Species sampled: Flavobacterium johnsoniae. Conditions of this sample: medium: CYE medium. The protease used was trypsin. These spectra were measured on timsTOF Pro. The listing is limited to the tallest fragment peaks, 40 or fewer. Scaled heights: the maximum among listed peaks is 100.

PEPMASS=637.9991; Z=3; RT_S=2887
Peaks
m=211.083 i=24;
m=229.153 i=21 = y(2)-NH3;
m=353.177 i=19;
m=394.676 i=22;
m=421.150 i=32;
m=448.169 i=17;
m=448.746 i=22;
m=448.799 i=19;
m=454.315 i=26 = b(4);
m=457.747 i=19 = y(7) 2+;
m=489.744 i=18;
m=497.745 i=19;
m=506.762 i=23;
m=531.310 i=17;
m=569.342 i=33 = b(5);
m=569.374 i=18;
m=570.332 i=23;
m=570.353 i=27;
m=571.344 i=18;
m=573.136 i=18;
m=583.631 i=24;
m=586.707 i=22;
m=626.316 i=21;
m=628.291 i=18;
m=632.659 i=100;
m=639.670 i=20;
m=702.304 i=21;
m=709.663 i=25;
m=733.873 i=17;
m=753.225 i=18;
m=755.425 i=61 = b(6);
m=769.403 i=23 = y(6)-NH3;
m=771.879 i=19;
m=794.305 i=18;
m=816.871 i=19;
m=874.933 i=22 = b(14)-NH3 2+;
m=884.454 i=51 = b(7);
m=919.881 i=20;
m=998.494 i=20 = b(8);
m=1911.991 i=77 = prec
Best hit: RILADWENQQQHFVK
Probability correct: 90%
Other possibilities: nothing close
Mods: none | Molecular formula: C86H130N26O24 | Error: +0.2 ppm | Share of listed intensity explained: 34% | Backbone bonds with an ion: 5 of 14 | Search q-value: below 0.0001 | Neutral mass: 1910.975 Da | Residues the ladder does not order: R1-A4, Q9-K15